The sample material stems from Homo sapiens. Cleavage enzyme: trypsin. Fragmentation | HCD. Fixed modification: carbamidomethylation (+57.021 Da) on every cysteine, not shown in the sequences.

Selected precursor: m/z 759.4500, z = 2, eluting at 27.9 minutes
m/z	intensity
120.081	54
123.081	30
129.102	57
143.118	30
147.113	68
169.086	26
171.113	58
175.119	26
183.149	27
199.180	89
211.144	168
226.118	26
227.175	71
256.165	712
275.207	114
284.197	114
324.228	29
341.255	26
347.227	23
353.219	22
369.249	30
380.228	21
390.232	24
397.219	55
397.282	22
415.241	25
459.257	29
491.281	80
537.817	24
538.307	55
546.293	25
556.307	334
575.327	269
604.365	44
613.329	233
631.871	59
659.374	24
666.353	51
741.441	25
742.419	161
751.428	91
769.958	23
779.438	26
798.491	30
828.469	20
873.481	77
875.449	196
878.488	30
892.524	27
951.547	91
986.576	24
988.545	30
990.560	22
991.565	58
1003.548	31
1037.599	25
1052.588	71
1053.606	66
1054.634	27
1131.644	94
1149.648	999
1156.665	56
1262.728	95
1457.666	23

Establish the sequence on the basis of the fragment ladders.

The neutral mass calculated from the precursor m/z 759.4500 and charge 2+ is 1516.885 Da.

Series: y; read from: C-terminus; start: water plus a proton (19.018):
y1 147.113: +128.095 = K
y2 275.207: +128.094 = K
y3 390.232: +115.025 = maybe D
y4 491.281: +101.049 = T
y5 604.365: +113.084 = L/I
y6 751.428: +147.063 = F
y8 951.547: +200.119 = possibly L/I + S, or T + V (order not shown)
y9 1052.588: +101.041 = T
y10 1149.648: +97.060 = P
y11 1262.728: +113.080 = L/I
Spacing between the final y ion and MH+: 255.16 = possibly R + V (order not shown)

Here is the b series, read from the N-terminus and starting from a proton (1.007):
b(n) 256.165: +255.158 = possibly R + V (order not shown)
b(n) 369.249: +113.084 = L/I

Sequence with mass gaps: [255.158]LPT[200.119]FLT[115.025]KK. L is written for L/I.

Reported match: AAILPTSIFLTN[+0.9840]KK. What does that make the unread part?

AAI accounts for the 255.158 gap (calc. 255.158).
SI accounts for the 200.119 gap (calc. 200.116).
N[+0.9840] accounts for the 115.025 gap (calc. 115.027).
Peptide mass: 1516.886 Da (calculated).

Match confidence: very strong, 99%
Fragment matches:
y1 +K 147.113
y2 +K 275.207
y3 +N[+0.9840] 390.232
y4 +T 491.281
y5 +L 604.365
y6 +F 751.428
y8 +SI 951.547
y9 +T 1052.588
y10 +P 1149.648
y10^2 575.327
y11 +L 1262.728
y11^2 631.871
b3 +AAI 256.165
b4 +L 369.249
y1-18 129.102
y10-18 1131.644
a4 341.255
internal LP-28 183.149
internal IL-28 199.180
internal LP 211.144
internal IL 227.175
internal ILP 324.228
internal PTSIF 546.293
internal PTSIFL 659.374
Imm-F 120.081